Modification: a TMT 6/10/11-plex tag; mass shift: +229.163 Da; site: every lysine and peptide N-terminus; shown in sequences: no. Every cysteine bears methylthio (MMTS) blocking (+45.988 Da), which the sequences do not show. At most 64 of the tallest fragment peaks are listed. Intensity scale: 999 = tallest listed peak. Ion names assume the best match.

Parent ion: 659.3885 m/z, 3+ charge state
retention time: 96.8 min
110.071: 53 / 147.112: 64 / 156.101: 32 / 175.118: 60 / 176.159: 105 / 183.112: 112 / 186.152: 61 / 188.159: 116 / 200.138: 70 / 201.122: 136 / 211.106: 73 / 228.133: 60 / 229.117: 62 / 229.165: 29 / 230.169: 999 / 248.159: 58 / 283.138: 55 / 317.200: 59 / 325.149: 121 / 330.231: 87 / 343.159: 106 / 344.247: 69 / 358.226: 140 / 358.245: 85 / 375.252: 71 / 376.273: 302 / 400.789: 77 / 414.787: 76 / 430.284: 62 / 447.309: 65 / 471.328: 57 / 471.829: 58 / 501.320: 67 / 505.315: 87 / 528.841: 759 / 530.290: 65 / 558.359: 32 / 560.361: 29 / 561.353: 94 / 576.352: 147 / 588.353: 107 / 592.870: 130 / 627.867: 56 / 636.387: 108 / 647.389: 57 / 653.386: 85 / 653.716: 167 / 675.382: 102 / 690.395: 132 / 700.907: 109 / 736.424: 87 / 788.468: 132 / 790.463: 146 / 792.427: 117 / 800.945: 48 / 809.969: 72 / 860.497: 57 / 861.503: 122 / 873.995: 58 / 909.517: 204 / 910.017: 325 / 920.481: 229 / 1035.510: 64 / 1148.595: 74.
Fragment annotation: 376.273 y1+ | 505.315 y2+ | 576.352 y3+ | 792.427 y5+ | 920.481 y6+ | 1035.510 y7+ | 1148.595 y8+ | 809.969 y10++ | 358.226 b1+ | 358.245 b2++ | 414.787 b3++ | 471.328 b4++ | 528.841 b5++ | 592.870 b6++ | 636.387 b7++ | 700.907 b8++ | 736.424 b9++ | 800.945 b10++ | 627.867 b7-NH3++ | 330.231 a1+ | 653.386 precursor-H2O+++ | 653.716 precursor-NH3+++ | 201.122 internal-LD-CO | 229.117 internal-LD | 230.169 whole tag | 471.829 b4++ isotope
Best match: QKILDQSEAEK
Match confidence: 99%
Formula: C78[13C]12H153N18[15N]3O27 | Bond coverage: 10 of 10 | Neutral mass: 1975.144 Da

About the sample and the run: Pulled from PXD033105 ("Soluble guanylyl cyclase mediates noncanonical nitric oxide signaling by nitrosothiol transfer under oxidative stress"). The study's record names Mus musculus and Rattus norvegicus. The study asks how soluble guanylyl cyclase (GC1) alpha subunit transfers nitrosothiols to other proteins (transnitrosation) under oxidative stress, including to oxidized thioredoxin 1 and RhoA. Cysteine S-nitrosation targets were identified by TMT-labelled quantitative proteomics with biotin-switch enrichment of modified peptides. Peptides were generated by digestion with trypsin. Spectra were acquired on Q Exactive HF.